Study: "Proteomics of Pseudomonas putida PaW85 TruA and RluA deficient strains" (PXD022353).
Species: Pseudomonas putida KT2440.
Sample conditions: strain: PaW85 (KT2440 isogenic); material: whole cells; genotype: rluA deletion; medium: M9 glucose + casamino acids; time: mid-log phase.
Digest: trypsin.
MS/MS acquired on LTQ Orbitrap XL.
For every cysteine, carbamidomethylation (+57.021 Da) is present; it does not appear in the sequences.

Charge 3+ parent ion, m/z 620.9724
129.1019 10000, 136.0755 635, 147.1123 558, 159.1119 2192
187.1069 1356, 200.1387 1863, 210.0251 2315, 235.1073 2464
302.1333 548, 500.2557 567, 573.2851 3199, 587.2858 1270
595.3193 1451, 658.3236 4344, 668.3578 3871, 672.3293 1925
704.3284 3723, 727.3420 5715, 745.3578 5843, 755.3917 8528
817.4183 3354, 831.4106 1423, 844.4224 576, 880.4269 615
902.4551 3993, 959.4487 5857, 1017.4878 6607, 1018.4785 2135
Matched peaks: 147.1123 = y1 +K; 668.3578 = y6; 755.3917 = y7 +S; 902.4551 = y8 +F; 1017.4878 = y9 +D; 500.2557 = b4; 587.2858 = b5 +S; 658.3236 = b6 +A; 745.3578 = b7 +S; 844.4224 = b8 +V; 959.4487 = b9 +D; 129.1019 = y1-H2O; 672.3293 = y13-H2O²⁺; 727.3420 = b7-H2O; 159.1119 = internal SV-CO; 187.1069 = internal SV; 235.1073 = internal FS; 302.1333 = internal SVD
Match: NRTQSASVDFSSTSFVK (prob. 99%)
Mass error: -3.2 ppm; Bond coverage: 9 of 16; Source protein: UDP-3-O-acyl-N-acetylglucosamine deacetylase (lpxC, Q88N71); Protein positions: 167-183; Protein's organism: Pseudomonas putida; Residues whose order the peaks leave open: N1-Q4, S12-V16